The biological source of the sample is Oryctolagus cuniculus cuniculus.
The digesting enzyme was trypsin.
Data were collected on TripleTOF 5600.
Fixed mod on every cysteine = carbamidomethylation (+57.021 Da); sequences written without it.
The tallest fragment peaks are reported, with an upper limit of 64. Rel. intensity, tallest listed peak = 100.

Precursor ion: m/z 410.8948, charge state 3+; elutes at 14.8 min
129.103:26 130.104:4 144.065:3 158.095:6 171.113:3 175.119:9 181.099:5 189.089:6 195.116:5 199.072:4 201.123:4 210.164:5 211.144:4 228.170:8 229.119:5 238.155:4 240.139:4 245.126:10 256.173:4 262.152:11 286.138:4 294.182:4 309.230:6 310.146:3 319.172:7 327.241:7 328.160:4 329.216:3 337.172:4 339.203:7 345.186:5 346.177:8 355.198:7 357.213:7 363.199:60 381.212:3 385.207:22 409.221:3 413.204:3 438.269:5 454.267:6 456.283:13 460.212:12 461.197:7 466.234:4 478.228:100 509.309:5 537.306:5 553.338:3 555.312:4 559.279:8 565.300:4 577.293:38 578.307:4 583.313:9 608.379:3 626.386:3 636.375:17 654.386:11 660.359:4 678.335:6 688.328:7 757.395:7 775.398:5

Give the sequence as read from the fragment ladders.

For precursor m/z 410.8948 and charge 3+: neutral mass 1229.663 Da.

Start at 19.018 (water plus a proton) and follow the y series from the C-terminus:
y1 175.119: +156.101 = R
y2 262.152: +87.033 = S
y3 363.199: +101.047 = T
y4 478.228: +115.029 = D
y5 577.293: +99.065 = V
y6 678.335: +101.042 = T
y7 775.398: +97.063 = P
Beyond the last y ion, up to the whole peptide (MH+): 455.27 = an unread stretch

Reading the b ions from the N-terminus, with a proton (1.007) as the start:
b2 228.170: +227.163 = perhaps K + V (order unknown)
b3 327.241: +99.071 = V
b4 456.283: +129.042 = E
b5 553.338: +97.055 = P
b6 654.386: +101.048 = T

These singly charged ions give only part of the sequence: [gap 227.163]VEPTVDTSR.

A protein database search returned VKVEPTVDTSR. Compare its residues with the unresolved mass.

VK accounts for the 227.163 gap (calc. 227.163).
The peptide's calculated mass is 1229.662 Da.

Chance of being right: 0.98
Ion assignments:
158.095: y1-NH3
175.119: y1
189.089: int(TS)
201.123: int(TV)
210.164: b2-H2O
211.144: b2-NH3
228.170: b2
229.119: int(VE)
245.126: y2-NH3
262.152: y2
309.230: b3-H2O
327.241: b3
339.203: int(KVE-H2O)
345.186: y3-H2O
346.177: y3-NH3
357.213: int(KVE)
363.199: y3
413.204: int(PTVD)
438.269: b4-H2O
454.267: int(KVEP)
456.283: b4
460.212: y4-H2O
461.197: y4-NH3
478.228: y4
553.338: b5
559.279: y5-H2O
577.293: y5
626.386: a6
636.375: b6-H2O
654.386: b6
678.335: y6
757.395: y7-H2O
775.398: y7